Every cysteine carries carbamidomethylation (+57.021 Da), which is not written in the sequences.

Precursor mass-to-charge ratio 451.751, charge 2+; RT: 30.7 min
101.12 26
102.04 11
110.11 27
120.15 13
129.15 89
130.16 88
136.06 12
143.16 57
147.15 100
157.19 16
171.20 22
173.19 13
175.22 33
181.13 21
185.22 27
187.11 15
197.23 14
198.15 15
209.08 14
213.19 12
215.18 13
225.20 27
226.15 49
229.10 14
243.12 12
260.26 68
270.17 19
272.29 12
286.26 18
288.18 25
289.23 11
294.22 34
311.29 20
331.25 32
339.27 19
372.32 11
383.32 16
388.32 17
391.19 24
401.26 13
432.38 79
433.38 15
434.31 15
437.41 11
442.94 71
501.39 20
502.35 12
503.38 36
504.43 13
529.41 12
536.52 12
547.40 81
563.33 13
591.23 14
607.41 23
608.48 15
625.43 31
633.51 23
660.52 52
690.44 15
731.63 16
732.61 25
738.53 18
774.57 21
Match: QNLDTAIK, probability 0.99
Elemental formula: C38H67N11O14 | Cleavages seen: 7 of 7 | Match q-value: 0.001 | From protein: Tetratricopeptide repeat protein (DR_1200, Q9RV30) | Protein positions: 225-232 | Organism: Deinococcus radiodurans | Precursor neutral mass: 901.487 Da
Peak assignments:
101.12 26 a1
102.04 11 unknown
110.11 27 unknown
120.15 13 unknown
129.15 89 y1-18
130.16 88 unknown
136.06 12 unknown
143.16 57 unknown
147.15 100 y1
157.19 16 unknown
171.20 22 unknown
173.19 13 unknown
175.22 33 unknown
181.13 21 unknown
185.22 27 unknown
187.11 15 unknown
197.23 14 unknown
198.15 15 unknown
209.08 14 unknown
213.19 12 unknown
215.18 13 a2
225.20 27 b2-18
226.15 49 b2-17
229.10 14 unknown
243.12 12 b2
260.26 68 y2
270.17 19 unknown
272.29 12 unknown
286.26 18 unknown
288.18 25 unknown
289.23 11 unknown
294.22 34 unknown
311.29 20 unknown
331.25 32 y3
339.27 19 b3-17
372.32 11 unknown
383.32 16 unknown
388.32 17 unknown
391.19 24 unknown
401.26 13 unknown
432.38 79 y4
433.38 15 y4 13C
434.31 15 unknown
437.41 11 unknown
442.94 71 precursor-18(2+)
501.39 20 unknown
502.35 12 unknown
503.38 36 unknown
504.43 13 unknown
529.41 12 y5-18
536.52 12 unknown
547.40 81 y5
563.33 13 unknown
591.23 14 unknown
607.41 23 unknown
608.48 15 unknown
625.43 31 unknown
633.51 23 unknown
660.52 52 y6
690.44 15 unknown
731.63 16 unknown
732.61 25 unknown
738.53 18 b7-18
774.57 21 y7

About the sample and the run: Digestion was done with trypsin. Precursors were fragmented using HCD. Expect fragment mass errors of up to 0.5 m/z.